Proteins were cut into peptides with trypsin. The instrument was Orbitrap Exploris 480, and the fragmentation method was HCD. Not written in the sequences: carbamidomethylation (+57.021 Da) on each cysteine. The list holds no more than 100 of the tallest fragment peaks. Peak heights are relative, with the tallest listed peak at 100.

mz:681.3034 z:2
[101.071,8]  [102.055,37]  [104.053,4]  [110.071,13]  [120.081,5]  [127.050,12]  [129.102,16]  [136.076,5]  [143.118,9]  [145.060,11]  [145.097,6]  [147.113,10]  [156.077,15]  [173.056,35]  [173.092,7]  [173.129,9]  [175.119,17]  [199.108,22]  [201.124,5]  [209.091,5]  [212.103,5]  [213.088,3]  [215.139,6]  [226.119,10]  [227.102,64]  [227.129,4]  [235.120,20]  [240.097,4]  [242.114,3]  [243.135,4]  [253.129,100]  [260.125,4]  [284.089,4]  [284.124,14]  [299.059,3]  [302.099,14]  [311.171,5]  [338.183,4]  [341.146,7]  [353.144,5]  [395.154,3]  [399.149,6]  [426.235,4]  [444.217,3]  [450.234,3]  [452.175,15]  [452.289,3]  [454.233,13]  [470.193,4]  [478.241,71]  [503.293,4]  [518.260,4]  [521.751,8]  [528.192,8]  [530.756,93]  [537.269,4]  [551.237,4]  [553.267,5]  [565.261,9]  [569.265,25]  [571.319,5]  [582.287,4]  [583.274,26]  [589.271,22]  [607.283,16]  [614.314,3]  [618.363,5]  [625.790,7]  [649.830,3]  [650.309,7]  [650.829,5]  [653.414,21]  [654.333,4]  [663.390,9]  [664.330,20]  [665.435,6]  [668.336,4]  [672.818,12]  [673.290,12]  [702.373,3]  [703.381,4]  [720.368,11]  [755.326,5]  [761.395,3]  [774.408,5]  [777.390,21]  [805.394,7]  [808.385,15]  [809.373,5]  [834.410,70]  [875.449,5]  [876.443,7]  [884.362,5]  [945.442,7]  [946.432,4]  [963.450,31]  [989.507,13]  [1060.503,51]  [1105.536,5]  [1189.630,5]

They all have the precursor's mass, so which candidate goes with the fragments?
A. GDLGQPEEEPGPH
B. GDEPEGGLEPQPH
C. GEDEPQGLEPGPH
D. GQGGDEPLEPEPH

GDEPEGGLEPQPH (B). Number of matched b and y ions: 3 for A, 16 for B, 7 for C and 2 for D.

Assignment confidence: 99%
Annotation: 156.077 = y1+ | 253.129 = y2+ | 478.241 = y4+ | 607.283 = y5+ | 720.368 = y6+ | 777.390 = y7+ | 834.410 = y8+ | 963.450 = y9+ | 1060.503 = y10+ | 530.756 = y10++ | 173.056 = b2+ | 302.099 = b3+ | 399.149 = b4+ | 528.192 = b5+ | 755.326 = b8+ | 884.362 = b9+ | 235.120 = y2-H2O+ | 589.271 = y5-H2O+ | 945.442 = y9-H2O+ | 946.432 = y9-NH3+ | 521.751 = y10-H2O++ | 284.089 = b3-H2O+ | 145.060 = a2+ | 199.108 = int. EP-CO | 209.091 = int. EP-H2O | 215.139 = int. LE-CO | 226.119 = int. PQ | 227.102 = int. EP | 243.135 = int. LE | 284.124 = int. PEG | 341.146 = int. PEGG | 454.233 = int. PEGGL | 583.274 = int. PEGGLE | 101.071 = imm(Q) | 102.055 = imm(E) | 110.071 = imm(H)